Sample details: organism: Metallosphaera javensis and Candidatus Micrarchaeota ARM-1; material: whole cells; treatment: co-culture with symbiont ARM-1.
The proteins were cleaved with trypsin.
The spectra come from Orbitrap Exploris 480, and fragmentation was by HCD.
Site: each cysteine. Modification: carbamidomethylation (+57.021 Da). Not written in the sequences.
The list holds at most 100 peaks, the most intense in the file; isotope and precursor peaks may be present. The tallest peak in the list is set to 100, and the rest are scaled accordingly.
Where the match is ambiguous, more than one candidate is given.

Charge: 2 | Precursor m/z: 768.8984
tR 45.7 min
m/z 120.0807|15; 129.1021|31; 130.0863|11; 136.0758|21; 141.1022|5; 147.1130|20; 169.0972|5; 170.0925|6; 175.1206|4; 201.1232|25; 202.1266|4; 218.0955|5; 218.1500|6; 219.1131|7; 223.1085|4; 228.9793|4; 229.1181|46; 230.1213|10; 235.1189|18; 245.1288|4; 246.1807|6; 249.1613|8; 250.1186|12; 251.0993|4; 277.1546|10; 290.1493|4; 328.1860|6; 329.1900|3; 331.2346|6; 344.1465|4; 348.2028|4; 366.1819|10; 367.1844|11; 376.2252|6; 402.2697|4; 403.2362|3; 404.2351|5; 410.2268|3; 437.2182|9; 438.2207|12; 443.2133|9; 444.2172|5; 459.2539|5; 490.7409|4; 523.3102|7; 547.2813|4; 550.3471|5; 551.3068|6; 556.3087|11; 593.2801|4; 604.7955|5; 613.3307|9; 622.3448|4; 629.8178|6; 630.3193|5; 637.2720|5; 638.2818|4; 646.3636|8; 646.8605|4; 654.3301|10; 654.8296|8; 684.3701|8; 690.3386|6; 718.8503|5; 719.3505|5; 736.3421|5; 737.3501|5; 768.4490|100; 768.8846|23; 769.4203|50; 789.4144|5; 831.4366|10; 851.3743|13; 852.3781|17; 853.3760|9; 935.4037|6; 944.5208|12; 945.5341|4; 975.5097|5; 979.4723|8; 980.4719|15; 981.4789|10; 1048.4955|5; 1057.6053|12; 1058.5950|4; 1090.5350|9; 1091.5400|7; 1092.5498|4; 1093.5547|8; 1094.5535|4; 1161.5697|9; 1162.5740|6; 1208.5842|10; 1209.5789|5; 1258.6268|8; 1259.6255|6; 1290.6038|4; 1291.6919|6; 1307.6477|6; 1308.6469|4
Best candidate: NMPHLLFAGPPGTGK [90%]
Mods: none
Formula: C70H109N19O18S
Precursor mass error: -6.3 ppm
Neutral mass: 1535.782 Da
Assigned peaks: 120.0807 -> Imm-F, 129.1021 -> y1-H2O, 130.0863 -> y1-NH3, 147.1130 -> y1, 218.0955 -> a2, 348.2028 -> PHL internal, 459.2539 -> y5, 556.3087 -> y6, 593.2801 -> b5, 613.3307 -> y7, 646.3636 -> y13^2+, 646.8605 -> y13^2+ iso1, 684.3701 -> y8, 831.4366 -> y9, 944.5208 -> y10, 1057.6053 -> y11